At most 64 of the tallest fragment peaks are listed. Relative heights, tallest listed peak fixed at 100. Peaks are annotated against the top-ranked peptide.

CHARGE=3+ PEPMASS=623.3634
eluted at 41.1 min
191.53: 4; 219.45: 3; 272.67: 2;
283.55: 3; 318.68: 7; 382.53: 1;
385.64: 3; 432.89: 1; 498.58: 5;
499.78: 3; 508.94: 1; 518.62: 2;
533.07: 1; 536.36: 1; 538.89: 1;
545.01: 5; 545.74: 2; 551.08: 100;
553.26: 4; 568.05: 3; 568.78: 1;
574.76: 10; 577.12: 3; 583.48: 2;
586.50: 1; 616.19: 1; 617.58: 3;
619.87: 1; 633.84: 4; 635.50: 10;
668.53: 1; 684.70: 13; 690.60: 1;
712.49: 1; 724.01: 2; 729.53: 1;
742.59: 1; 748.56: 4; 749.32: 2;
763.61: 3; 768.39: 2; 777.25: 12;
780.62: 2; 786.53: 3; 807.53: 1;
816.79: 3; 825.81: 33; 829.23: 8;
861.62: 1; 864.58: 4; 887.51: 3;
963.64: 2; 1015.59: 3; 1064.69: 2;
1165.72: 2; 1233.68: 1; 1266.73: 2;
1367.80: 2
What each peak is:
385.64	y3
498.58	y4
635.50	y5
318.68	y5++
763.61	y6
864.58	y7
684.70	y12++
748.56	y13++
777.25	y14++
518.62	y14+++
825.81	y15++
551.08	y15+++
219.45	b2
816.79	y15-H2O++
786.53	b8-H2O
574.76	y16+++ or y10-H2O++
Candidate: FAPGKTTTTVTKHILPR
ID confidence: 0.99
Modified residues: none
Calculated monoisotopic mass: 1867.0680 Da
Precursor error: +0.2 ppm
Cleavages seen: 9 of 16
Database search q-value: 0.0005
Precursor neutral mass: 1867.068 Da

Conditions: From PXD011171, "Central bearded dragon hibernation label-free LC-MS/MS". Taxon: Pogona vitticeps. The proteins were cleaved with trypsin. What were the spectra measured on? Orbitrap Fusion Lumos. Expect fragment mass errors of up to 0.5 m/z.